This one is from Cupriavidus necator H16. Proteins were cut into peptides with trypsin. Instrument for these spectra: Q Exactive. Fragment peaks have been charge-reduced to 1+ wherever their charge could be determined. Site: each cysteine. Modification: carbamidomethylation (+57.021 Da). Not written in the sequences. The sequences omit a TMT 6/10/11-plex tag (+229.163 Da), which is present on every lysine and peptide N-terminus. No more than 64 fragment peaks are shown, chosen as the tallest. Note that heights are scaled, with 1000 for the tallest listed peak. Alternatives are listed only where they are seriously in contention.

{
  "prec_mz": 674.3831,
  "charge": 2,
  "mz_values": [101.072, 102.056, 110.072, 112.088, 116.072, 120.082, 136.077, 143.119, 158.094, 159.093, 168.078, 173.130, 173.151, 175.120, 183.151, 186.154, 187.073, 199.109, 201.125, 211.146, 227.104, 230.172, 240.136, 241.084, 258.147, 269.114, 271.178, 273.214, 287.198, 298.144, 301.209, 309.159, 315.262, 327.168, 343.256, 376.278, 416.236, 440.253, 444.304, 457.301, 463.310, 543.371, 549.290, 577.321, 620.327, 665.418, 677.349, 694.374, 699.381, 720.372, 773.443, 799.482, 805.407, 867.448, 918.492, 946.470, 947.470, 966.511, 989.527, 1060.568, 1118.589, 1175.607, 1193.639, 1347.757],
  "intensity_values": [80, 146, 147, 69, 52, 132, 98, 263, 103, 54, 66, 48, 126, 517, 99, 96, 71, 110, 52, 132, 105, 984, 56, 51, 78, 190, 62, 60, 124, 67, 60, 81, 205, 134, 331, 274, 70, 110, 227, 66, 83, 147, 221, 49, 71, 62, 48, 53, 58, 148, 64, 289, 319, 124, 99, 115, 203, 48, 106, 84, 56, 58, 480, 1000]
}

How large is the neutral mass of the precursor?
The value is 1346.752 Da, the product of (m/z − 1.00728) and 2.

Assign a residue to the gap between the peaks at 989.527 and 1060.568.
Difference 71.041, in line with alanine (A) (residue mass 71.037).

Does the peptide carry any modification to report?
Nope.

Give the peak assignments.
175.120 y1 +R
799.482 y8
549.290 b3 +GFD
620.327 b4 +A
677.349 b5 +G
805.407 b6 +Q
918.492 b7 +I
989.527 b8 +A
1060.568 b9 +A
158.094 y1-NH3
271.178 y2-NH3
1347.757 p
101.072 Q immonium
112.088 R-NH3 immonium
120.082 F immonium
230.172 whole tag

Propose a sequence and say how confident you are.
GFDAGQIAALR
Certainty: firm
Other candidates: n/a

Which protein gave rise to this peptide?
Acyl-[acyl-carrier-protein]--UDP-N-acetylglucosamine O-acyltransferase (lpxA, Q0KA28), residues 206 to 216.

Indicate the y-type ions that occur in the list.
y1 and y8.

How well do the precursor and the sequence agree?
The calculated value is m/z 674.3827, and the resulting error is +0.5 ppm.